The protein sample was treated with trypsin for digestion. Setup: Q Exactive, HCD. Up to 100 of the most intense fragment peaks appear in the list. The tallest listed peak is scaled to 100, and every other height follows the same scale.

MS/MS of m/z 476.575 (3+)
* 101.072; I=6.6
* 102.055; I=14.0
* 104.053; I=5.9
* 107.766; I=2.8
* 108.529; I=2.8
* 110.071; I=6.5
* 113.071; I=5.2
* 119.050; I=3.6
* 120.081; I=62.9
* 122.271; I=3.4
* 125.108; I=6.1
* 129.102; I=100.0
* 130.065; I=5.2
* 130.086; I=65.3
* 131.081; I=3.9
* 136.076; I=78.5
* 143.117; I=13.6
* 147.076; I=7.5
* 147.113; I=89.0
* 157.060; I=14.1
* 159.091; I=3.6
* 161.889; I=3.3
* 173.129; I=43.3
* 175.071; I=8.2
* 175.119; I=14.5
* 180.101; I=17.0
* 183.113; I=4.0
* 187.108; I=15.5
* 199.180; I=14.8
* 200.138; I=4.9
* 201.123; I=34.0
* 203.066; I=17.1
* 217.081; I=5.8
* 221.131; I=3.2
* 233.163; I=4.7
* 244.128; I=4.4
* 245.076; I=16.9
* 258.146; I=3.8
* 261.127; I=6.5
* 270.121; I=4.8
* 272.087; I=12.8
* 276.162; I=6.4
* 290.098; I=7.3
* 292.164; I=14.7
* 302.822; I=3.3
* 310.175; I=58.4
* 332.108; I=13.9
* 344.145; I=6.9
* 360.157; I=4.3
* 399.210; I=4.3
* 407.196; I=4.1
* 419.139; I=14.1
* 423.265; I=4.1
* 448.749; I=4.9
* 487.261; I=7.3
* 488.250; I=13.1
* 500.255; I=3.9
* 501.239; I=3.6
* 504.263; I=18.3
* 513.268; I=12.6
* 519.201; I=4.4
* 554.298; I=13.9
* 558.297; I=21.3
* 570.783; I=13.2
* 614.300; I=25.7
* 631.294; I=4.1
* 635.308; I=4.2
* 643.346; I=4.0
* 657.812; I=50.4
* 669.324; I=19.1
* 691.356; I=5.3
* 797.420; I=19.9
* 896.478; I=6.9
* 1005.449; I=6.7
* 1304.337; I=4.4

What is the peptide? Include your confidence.
LSSDEVKDMIYK - 99%

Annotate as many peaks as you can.
102.055 Imm-E, 104.053 Imm-M, 129.102 y1-H2O+, 130.086 y1-NH3+, 136.076 Imm-Y, 147.076 y2-NH3++, 147.113 y1+, 157.060 int SS-H2O, 173.129 a2+, 175.071 int SS, 183.113 b2-H2O+, 201.123 b2+, 203.066 int SD, 217.081 int DE-CO, 244.128 int KD, 245.076 int DE, 272.087 int SSD-H2O, 290.098 int SSD, 292.164 y2-H2O+, 310.175 y2+, 332.108 int SDE, 344.145 int DEV, 360.157 int DMI, 399.210 y6++, 419.139 int SSDE, 423.265 y3+, 448.749 y7++, 488.250 int KDMI, 504.263 y8-H2O++, 513.268 y8++, 554.298 y4+, 570.783 y9++, 614.300 y10++, 631.294 b6+, 657.812 y11++, 669.324 y5+, 797.420 y6+, 896.478 y7+, 1005.449 b9+

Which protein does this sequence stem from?
Small ribosomal subunit protein uS15 (TRIADDRAFT_36727, B3SBL0, Trichoplax adhaerens), residues 28 to 39.

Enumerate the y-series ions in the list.
y1, y2, y3, y4, y5, y6, y7, y8, y9, y10 and y11.

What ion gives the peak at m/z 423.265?
m/z 423.265 = y3+; the last 3 residues (IYK), charge 1+.